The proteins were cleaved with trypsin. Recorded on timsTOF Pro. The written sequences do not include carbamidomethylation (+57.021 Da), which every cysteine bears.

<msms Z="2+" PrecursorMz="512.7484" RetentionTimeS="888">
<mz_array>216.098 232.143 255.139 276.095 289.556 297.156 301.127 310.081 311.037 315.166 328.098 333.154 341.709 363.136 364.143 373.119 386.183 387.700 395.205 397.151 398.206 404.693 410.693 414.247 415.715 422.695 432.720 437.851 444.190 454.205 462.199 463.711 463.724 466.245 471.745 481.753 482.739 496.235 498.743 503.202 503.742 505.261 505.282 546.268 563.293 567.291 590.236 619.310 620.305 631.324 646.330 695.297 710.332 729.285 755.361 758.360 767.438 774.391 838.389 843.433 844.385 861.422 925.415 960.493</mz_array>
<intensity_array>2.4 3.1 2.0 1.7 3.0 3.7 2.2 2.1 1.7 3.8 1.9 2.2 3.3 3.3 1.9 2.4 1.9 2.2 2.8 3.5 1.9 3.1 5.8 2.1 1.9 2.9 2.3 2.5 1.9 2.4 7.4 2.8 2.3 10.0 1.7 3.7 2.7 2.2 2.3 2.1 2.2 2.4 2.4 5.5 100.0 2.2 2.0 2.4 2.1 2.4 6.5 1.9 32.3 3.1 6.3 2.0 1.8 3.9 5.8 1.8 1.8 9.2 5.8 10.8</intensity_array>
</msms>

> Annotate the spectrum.
SQ internal 216.098; y2 232.143; b3-H2O 297.156; b3 315.166; SQM[+15.9949] internal 363.136; y3 395.205; b4-CH4SO 398.206; b4-H2O 444.190; y8-H2O++ 454.205; b4 462.199; y4 466.245; precursor-H2O++ 503.742; y5-NH3 546.268; y5 563.293; y6-CH4SO 646.330; y6 710.332; y7-CH4SO 774.391; y7 838.389; y8-CH4SO 861.422; y8 925.415

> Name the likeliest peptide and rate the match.
- VSQM[+15.9949]PAYGR 99%